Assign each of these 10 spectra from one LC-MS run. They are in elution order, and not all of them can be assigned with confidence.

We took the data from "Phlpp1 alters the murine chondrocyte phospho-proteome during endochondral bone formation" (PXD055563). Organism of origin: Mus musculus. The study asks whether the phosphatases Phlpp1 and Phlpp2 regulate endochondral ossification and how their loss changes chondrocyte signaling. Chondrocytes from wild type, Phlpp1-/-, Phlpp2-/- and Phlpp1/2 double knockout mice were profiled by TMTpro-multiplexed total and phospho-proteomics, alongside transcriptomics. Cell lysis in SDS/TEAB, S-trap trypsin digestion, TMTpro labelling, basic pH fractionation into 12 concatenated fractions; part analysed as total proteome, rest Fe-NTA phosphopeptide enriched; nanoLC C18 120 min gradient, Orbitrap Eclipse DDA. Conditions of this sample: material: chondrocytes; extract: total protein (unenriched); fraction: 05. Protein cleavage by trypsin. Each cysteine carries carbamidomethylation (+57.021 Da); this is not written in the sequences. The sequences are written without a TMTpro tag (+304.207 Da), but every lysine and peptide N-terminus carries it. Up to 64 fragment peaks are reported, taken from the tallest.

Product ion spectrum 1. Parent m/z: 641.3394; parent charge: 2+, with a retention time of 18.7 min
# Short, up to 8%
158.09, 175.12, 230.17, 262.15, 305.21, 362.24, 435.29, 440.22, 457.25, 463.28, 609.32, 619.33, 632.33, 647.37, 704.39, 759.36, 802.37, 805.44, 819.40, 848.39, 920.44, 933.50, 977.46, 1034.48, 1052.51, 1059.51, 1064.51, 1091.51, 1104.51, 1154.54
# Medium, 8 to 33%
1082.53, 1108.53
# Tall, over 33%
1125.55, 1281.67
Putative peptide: GTPSGTQSSR (90%)
Calculated monoisotopic mass: 1280.6645 Da
Ions assigned:
- p+, 1281.67
- y8+, 819.40
- y1+, 175.12
- b2+, 463.28
- y8-NH3+, 802.37
- p-H2O++, 632.33
- b1+, 362.24
- b5+, 704.39
- b6+, 805.44
- b4+, 647.37
- a2+, 435.29
- y1-NH3+, 158.09
- y9+, 920.44
- b7+, 933.50
- y2+, 262.15
- intact tag, 305.21

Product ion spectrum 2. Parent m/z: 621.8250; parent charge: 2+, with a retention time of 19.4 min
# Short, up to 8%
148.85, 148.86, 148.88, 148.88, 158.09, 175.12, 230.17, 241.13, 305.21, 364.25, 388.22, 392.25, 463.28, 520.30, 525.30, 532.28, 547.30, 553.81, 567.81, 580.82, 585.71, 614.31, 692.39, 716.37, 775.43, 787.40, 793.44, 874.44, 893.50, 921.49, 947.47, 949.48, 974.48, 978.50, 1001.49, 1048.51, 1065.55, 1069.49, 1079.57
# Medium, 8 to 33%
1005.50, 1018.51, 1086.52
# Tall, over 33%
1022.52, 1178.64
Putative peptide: SAGTATQM[+15.9949]R (90%)
Calculated monoisotopic mass: 1241.6359 Da
Ions assigned:
- y1+, 175.12
- b5+, 692.39
- b1+, 392.25
- y8-CH4SO+, 787.40
- b6+, 793.44
- b7+, 921.49
- y7-CH4SO+, 716.37
- y1-NH3+, 158.09
- a1+, 364.25
- a7+, 893.50
- b2+, 463.28
- b6-H2O+, 775.43
- b3+, 520.30
- intact tag, 305.21

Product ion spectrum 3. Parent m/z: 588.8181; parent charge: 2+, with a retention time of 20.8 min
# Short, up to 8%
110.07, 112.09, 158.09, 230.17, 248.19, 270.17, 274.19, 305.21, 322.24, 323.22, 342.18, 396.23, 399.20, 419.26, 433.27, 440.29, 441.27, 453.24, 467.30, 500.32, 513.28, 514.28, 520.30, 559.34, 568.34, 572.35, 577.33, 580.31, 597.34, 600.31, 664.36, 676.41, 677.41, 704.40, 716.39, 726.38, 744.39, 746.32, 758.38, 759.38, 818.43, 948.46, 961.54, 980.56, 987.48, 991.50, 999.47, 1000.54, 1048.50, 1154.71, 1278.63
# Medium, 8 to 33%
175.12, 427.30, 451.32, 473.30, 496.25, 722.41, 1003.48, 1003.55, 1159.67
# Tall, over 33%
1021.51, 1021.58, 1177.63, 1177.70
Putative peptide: NTGSPGPSR (90%)
Calculated monoisotopic mass: 1175.6219 Da
Ions assigned:
- y1+, 175.12
- y5-NH3+, 496.25
- b4+, 664.36
- intact tag, 305.21
- y3-NH3+, 342.18
- y5+, 513.28
- b6+, 818.43
- y4-NH3+, 399.20
- imm(R-NH3), 112.09
- b1+, 419.26
- b3+, 577.33
- y1-NH3+, 158.09
- y6+, 600.31
- b2+, 520.30
- p-NH3++, 580.31
- y8+, 758.38

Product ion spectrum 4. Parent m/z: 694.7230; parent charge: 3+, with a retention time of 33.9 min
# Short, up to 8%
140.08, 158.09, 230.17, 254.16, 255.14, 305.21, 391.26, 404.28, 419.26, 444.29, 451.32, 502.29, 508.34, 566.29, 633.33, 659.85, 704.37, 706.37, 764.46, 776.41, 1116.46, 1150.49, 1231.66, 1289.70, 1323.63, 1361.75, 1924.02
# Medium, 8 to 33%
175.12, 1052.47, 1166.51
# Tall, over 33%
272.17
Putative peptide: RPSVGSQSSQAGQGK (60%)
Ions assigned:
- y2+, 508.34
- intact tag, 305.21
- b10++, 659.85
- y1+, 451.32
- y5+, 764.46

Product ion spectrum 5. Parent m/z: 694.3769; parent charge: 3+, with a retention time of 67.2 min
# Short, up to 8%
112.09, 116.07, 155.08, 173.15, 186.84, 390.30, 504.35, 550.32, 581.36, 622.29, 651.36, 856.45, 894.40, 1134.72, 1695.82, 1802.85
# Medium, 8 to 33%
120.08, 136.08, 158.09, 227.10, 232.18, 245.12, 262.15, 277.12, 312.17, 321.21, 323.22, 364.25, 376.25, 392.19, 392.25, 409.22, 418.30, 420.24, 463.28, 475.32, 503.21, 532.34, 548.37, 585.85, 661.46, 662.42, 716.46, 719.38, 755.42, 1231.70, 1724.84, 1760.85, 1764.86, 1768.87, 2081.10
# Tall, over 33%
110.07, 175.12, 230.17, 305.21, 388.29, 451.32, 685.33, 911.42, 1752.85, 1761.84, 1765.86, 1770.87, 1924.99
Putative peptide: SASTSKPEFEFSR (99%)
Calculated monoisotopic mass: 2080.1086 Da
Ions assigned:
- y7+, 911.42
- intact tag, 305.21
- y5+, 685.33
- y1+, 175.12
- y3+, 409.22
- p+, 2081.10
- imm(F), 120.08
- b1+, 392.25
- y1-NH3+, 158.09
- y3-NH3+, 392.19
- b6++, 585.85
- y2+, 262.15
- PEFE internal, 503.21
- a1+, 364.25
- y2-NH3+, 245.12
- b2+, 463.28
- b4+, 651.36
- y7-NH3+, 894.40
- b3+, 550.32
- imm(R-NH3), 112.09

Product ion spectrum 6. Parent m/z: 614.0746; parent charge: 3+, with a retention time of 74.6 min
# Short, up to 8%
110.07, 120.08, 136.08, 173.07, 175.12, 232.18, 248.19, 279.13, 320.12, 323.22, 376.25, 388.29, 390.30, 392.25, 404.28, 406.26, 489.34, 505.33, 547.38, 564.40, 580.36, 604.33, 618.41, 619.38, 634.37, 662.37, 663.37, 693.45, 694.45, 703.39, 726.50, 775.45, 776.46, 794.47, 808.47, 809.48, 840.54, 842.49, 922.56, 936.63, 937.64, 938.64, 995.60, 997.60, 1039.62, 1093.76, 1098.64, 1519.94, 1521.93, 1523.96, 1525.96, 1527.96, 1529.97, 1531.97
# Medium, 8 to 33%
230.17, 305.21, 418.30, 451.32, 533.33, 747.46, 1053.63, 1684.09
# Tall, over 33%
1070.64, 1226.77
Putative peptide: TVIEPLKK (90%)
Calculated monoisotopic mass: 1839.2015 Da
Ions assigned:
- y1+, 451.32
- intact tag, 305.21
- b4+, 747.46
- b2+, 505.33
- b3+, 618.41
- b1+, 406.26
- y4+, 1093.76
- y4++, 547.38

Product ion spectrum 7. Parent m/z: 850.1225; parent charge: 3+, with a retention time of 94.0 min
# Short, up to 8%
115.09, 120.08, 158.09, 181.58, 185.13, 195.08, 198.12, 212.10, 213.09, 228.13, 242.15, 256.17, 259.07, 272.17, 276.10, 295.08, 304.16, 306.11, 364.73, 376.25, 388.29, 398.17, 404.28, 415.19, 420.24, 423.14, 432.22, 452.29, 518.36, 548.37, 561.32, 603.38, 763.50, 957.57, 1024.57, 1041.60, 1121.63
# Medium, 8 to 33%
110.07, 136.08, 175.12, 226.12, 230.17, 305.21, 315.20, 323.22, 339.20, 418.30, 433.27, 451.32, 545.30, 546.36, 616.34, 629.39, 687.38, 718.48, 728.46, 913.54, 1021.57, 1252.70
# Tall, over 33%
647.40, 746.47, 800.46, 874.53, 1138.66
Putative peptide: QLTVQM[+15.9949]M[+15.9949]QNPQILAALQER (99%)
Calculated monoisotopic mass: 2547.3474 Da
Ions assigned:
- y10+, 1138.66
- b3+, 647.40
- y7+, 800.46
- b5+, 874.53
- b4+, 746.47
- b1+, 433.27
- y6+, 687.38
- PQ internal, 226.12
- b2+, 546.36
- y8+, 913.54
- intact tag, 305.21
- b3-H2O+, 629.39
- y1+, 175.12
- PQI internal, 339.20
- y11+, 1252.70
- y5+, 616.34
- b4-H2O+, 728.46
- b6+, 1021.57
- y4+, 545.30
- a4+, 718.48
- y10-NH3+, 1121.63
- y3+, 432.22
- b6-CH4SO+, 957.57
- y9-NH3+, 1024.57
- y2+, 304.16
- NP internal, 212.10
- y9+, 1041.60
- LA internal, 185.13
- a2+, 518.36
- PQ-CO internal, 198.12
- PQIL internal, 452.29
- y10-NH3++, 561.32
- LAA internal, 256.17
- QM[+15.9949] internal, 276.10
- y3-NH3+, 415.19
- y1-NH3+, 158.09
- QM[+15.9949]M[+15.9949] internal, 423.14
- QI internal, 242.15
- M[+15.9949]M[+15.9949] internal, 295.08
- VQ internal, 228.13

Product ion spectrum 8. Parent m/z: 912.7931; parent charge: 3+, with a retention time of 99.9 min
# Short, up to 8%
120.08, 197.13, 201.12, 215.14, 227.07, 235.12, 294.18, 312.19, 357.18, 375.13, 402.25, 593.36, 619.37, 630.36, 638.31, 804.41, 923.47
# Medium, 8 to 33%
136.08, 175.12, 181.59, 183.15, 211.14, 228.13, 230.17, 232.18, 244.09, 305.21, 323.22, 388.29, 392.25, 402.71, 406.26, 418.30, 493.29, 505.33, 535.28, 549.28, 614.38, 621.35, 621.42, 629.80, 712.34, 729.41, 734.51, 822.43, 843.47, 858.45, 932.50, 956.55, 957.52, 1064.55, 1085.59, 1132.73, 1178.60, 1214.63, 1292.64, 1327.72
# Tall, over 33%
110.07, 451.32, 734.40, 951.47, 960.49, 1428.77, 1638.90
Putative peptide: TSQNSELNNMQDLVEDYK (99%)
Calculated monoisotopic mass: 2735.3569 Da
Ions assigned:
- y1+, 451.32
- b6+, 951.47
- y4+, 858.45
- intact tag, 305.21
- b7+, 1064.55
- y2+, 614.38
- y3+, 729.41
- b1+, 406.26
- imm(Y), 136.08
- b5+, 822.43
- b8+, 1178.60
- b2+, 493.29
- b3+, 621.35
- b9+, 1292.64
- y5+, 957.52
- ELN internal, 357.18
- b5-H2O+, 804.41
- MQD internal, 375.13
- a3+, 593.36
- a6+, 923.47

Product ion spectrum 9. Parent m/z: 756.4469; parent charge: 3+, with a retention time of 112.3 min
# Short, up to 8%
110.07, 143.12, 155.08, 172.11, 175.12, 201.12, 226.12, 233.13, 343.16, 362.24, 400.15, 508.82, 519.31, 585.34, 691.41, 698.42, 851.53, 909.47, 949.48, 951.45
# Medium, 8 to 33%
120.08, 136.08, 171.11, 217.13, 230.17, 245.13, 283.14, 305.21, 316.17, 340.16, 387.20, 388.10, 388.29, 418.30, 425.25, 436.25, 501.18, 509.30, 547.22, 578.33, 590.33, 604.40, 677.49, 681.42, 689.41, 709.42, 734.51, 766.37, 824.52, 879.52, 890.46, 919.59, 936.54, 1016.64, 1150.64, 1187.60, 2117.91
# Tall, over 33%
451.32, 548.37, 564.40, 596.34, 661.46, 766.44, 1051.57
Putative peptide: GFSIGIGDVTPGQGLLK (99%)
Calculated monoisotopic mass: 2266.3182 Da
Ions assigned:
- y1+, 451.32
- b5+, 766.44
- y2+, 564.40
- b8+, 1051.57
- b3+, 596.34
- y4+, 734.51
- b4+, 709.42
- imm(F), 120.08
- y7+, 1016.64
- intact tag, 305.21
- b6+, 879.52
- PGQ internal, 283.14
- b2+, 509.30
- y6+, 919.59
- b9+, 1150.64
- PGQG internal, 340.16
- b7+, 936.54
- IG internal, 171.11
- y3+, 677.49
- b3-H2O+, 578.33
- a4+, 681.42
- SI internal, 201.12
- IG-CO internal, 143.12
- PG internal, 155.08
- y7++, 508.82
- b1+, 362.24
- b4-H2O+, 691.41
- GIGD internal, 343.16
- a6+, 851.53

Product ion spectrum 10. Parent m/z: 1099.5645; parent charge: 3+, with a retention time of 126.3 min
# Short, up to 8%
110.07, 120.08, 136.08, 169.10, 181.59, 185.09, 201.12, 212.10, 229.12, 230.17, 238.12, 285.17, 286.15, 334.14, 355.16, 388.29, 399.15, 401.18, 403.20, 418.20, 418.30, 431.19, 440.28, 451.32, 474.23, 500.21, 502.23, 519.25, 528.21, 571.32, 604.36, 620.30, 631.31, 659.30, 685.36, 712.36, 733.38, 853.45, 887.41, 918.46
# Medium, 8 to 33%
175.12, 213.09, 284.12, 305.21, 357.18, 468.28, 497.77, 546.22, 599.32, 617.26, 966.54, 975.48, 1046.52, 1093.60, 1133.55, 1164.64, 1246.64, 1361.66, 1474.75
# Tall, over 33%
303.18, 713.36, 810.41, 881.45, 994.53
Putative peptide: YMNPAIVAPDAFDIIDLSAGGQLTTDQR (99%)
Calculated monoisotopic mass: 3295.6719 Da
Ions assigned:
- b3+, 713.36
- b5+, 881.45
- y2+, 303.18
- b6+, 994.53
- b4+, 810.41
- PDAFD internal, 546.22
- y9+, 975.48
- b7+, 1093.60
- APD internal, 284.12
- b8+, 1164.64
- b1+, 468.28
- b2+, 599.32
- y11+, 1133.55
- y12+, 1246.64
- y10+, 1046.52
- y13+, 1361.66
- PD internal, 213.09
- y1+, 175.12
- y14+, 1474.75
- a6+, 966.54
- intact tag, 305.21
- y4+, 519.25
- y8+, 918.46
- y5+, 620.30
- y2-NH3+, 286.15
- a5+, 853.45
- a1+, 440.28
- a3+, 685.36
- imm(F), 120.08
- LS internal, 201.12
- imm(Y), 136.08
- PDAF internal, 431.19
- PDAFDI internal, 659.30
- DI internal, 229.12
- y6+, 733.38
- y2-H2O+, 285.17
- PD-CO internal, 185.09
- DAF internal, 334.14
- y3-NH3+, 401.18
- APDA internal, 355.16
- a2+, 571.32
- NP internal, 212.10
- PA internal, 169.10
- y3+, 418.20
- y4-NH3+, 502.23